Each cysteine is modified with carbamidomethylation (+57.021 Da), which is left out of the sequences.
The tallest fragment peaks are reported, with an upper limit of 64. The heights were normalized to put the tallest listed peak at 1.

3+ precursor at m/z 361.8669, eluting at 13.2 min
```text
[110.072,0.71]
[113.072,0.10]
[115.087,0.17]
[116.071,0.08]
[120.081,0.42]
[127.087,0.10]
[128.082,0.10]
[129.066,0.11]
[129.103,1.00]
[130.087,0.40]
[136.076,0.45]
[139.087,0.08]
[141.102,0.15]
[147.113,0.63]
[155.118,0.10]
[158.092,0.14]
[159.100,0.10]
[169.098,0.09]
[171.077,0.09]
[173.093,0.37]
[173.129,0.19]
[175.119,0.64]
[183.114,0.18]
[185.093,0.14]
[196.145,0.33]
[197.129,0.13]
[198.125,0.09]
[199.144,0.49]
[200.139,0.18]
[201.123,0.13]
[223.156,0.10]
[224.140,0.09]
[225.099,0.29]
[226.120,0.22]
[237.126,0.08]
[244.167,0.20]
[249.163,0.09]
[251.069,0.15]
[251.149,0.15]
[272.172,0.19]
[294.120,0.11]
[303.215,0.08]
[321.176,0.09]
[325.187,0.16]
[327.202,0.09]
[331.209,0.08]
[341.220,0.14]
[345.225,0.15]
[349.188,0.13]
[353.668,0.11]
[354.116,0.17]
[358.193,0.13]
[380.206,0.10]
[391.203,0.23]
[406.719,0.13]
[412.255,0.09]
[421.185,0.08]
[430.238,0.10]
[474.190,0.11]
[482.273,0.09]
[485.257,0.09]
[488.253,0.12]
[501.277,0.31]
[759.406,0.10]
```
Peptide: QPVHRGHPR - favoured
Annotation:
ion	m/z
y1	175.12
y2	272.17
y6	759.41
y6++	380.21
b2	226.12
b3	325.19
b7++	406.72
y1-NH3	158.09
a2	198.13
H immonium	110.07

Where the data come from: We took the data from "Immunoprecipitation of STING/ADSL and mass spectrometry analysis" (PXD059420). Organism: Homo sapiens. Conditions of this sample: strain: BT-549; material: cells; genotype: Flag-STING expression; treatment: anti-Flag immunoprecipitation. The digest was prepared with trypsin. Run on LTQ Orbitrap Elite, fragmented with HCD.